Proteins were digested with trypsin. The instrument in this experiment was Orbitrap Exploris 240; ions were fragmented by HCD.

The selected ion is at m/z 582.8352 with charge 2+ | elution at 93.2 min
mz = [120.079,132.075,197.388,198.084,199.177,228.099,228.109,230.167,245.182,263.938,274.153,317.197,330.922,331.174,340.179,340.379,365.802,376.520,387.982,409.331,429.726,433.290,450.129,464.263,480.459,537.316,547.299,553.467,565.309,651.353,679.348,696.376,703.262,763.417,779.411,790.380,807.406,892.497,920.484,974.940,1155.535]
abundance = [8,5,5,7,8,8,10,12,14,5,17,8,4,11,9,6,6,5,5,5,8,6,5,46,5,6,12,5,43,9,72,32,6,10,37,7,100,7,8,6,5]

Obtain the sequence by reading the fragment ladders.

Precursor at m/z 582.8352 and 2+, hence neutral mass 1163.656 Da.

b series, N-terminal end first, starting from the mass of a proton (1.007):
b1 317.197: +316.190 = S with the terminal +229.16
b2 464.263: +147.066 = F
b3 565.309: +101.046 = T
b4 679.348: +114.039 = N
b5 807.406: +128.058 = Q
b6 920.484: +113.078 = L/I
Subtract the last b ion from the whole peptide (MH+, less water): 226.17 = tentatively L/I + L/I

Sequence with mass gaps: (tmt)-SFTNQL[226.17]. L = Leu or Ile.

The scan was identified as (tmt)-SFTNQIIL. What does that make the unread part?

IL accounts for the 226.17 gap (calc. 226.168).
Peptide mass: 1163.675 Da (calculated).

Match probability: 0.99
Annotation:
* 120.079 = immonium F
* 230.167 = intact tag
* 245.182 = y2
* 317.197 = b1
* 464.263 = b2
* 537.316 = a3
* 547.299 = b3-H2O
* 565.309 = b3
* 651.353 = a4
* 679.348 = b4
* 779.411 = a5
* 790.380 = b5-NH3
* 807.406 = b5
* 892.497 = a6
* 920.484 = b6